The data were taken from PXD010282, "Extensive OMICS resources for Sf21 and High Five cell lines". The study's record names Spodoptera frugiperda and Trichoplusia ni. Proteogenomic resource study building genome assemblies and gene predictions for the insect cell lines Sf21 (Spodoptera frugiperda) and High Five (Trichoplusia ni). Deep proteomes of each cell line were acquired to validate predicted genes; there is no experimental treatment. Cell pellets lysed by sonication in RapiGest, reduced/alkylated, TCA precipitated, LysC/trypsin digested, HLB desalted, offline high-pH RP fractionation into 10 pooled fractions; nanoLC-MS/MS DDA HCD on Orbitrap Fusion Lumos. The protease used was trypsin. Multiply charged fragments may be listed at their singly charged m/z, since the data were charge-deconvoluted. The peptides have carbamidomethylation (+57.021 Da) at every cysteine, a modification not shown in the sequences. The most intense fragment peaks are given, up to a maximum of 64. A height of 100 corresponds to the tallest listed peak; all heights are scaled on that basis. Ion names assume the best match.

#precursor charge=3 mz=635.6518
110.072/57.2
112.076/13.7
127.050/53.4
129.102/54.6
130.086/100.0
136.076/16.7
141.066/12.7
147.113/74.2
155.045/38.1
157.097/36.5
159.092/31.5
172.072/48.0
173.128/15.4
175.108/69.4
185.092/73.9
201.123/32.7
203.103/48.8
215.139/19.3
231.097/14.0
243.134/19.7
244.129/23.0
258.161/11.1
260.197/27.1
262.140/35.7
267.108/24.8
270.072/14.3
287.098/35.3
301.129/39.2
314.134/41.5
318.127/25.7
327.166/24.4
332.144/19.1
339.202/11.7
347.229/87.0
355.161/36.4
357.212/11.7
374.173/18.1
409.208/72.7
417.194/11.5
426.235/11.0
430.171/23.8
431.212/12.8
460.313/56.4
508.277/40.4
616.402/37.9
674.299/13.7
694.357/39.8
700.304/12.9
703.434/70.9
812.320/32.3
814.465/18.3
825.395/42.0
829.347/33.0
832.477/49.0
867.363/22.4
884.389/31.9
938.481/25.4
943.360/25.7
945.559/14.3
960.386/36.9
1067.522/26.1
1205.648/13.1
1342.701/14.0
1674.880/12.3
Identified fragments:
147.113,y1
260.197,y2
347.229,y3
460.313,y4
616.402,y6
703.434,y7
832.477,y8
945.559,y9
1205.648,y11
1342.701,y12
172.072,b2
287.098,b3
700.304,b6
829.347,b7
960.386,b8
129.102,y1-H2O
130.086,y1-NH3
814.465,y8-H2O
155.045,b2-NH3
270.072,b3-NH3
812.320,b7-NH3
943.360,b8-NH3
157.097,internal GV
173.128,internal IS-CO
201.123,internal IS
215.139,internal IE-CO
243.134,internal IE
244.129,internal SGV
267.108,internal HE
301.129,internal YH
357.212,internal SGVI
374.173,internal EMI
430.171,internal YHE
110.072,imm. H
136.076,imm. Y
Peptide: GNDLYHEMIESGVISLK
Reliability: 0.99
Close rivals: none close
Elemental formula: C83H133N21O28S | Theoretical neutral mass: 1903.9350 Da | Mass error: -0.7 ppm | Backbone bonds with an ion: 13 of 16 | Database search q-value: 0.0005 | Specificity: one end was not made by the enzyme | Stretches of unproven order: G1-N2, L4-Y5, G12-V13